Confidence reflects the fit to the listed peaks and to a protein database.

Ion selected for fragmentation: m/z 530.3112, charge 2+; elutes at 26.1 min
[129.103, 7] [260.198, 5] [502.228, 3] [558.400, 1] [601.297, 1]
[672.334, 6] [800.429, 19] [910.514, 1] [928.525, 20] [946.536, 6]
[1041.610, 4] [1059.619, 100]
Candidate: RETDVAKKI
Assignment confidence: secure
Theoretical neutral mass: 1058.6084 Da | Organism: Homo sapiens | Neutral mass: 1058.608 Da | Stretches of unproven order: R1-D4
Labelled peaks:
* 260.198 = y2
* 558.400 = y5
* 502.228 = b4
* 601.297 = b5
* 672.334 = b6
* 800.429 = b7
* 928.525 = b8
* 910.514 = b8-H2O
* 1059.619 = parent

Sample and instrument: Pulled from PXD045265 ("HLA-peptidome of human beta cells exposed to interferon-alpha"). Sample origin: Homo sapiens. There was no protease digestion in this experiment. Spectra were acquired on Q Exactive HF.